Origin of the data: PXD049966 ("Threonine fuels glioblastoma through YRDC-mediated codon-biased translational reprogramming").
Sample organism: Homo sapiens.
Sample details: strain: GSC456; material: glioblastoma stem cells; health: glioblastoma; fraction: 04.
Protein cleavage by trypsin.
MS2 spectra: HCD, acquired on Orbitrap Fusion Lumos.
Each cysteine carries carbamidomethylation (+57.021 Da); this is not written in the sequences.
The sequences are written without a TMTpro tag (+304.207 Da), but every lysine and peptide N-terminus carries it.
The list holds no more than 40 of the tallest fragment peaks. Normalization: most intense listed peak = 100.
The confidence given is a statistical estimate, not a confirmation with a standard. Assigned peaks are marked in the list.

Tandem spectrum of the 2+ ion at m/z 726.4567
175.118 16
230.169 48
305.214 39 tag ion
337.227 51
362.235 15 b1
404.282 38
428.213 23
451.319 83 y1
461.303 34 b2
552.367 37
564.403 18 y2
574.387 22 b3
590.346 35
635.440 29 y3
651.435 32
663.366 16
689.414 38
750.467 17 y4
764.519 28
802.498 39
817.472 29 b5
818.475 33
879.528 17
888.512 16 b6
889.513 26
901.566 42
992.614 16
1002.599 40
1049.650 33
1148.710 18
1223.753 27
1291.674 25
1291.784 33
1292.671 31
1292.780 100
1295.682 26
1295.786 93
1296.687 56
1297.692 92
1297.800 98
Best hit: GVIQDALK
Confidence: firm, 99%
Mods: only the fixed ones
Precursor mass error: -1.1 ppm
Intensity explained: 20%
Backbone bonds with an ion: 7 of 7
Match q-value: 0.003
Organism: Homo sapiens
Measured neutral mass: 1450.899 Da
Peptide ends: one end was not made by the enzyme
Residues whose order the peaks leave open: none